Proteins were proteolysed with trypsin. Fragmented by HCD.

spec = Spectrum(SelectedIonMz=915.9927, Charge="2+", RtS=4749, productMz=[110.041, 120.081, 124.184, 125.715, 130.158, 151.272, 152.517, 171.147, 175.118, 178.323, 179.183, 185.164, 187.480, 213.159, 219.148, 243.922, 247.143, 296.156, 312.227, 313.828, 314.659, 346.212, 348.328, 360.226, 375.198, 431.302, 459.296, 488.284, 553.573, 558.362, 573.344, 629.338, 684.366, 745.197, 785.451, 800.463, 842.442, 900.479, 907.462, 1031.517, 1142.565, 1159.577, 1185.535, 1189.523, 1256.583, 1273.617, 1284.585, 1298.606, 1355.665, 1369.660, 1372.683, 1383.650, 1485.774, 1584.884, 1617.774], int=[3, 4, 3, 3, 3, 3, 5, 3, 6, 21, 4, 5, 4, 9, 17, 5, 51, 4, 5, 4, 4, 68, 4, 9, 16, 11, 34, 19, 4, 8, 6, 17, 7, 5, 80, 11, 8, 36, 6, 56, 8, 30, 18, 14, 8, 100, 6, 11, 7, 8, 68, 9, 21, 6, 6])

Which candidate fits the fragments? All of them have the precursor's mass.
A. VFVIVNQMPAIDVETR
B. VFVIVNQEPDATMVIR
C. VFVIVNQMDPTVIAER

Best fit: C
b and y ions that find a matching peak: 12 for A, 11 for B and 15 for C.

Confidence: high, 99%
Ion assignments:
m/z 120.081: immonium F
m/z 175.118: y1
m/z 185.164: internal-VI-28
m/z 213.159: internal-VI
m/z 219.148: a2
m/z 247.143: b2
m/z 312.227: internal-VIV
m/z 346.212: b3
m/z 360.226: internal-FVI
m/z 375.198: y3
m/z 431.302: a4
m/z 459.296: b4
m/z 488.284: y4
m/z 558.362: b5
m/z 785.451: y7
m/z 800.463: b7
m/z 900.479: y8
m/z 1031.517: y9
m/z 1159.577: y10
m/z 1256.583: y11-17
m/z 1273.617: y11
m/z 1355.665: y12-17
m/z 1372.683: y12
m/z 1485.774: y13
Probable second peptide in the scan: TLTFAIC[+125.0477]DGGVPSNVGR [z=2] - y6 629.338, y9 842.442, y11 1185.535, y12 1298.606, y15 1617.774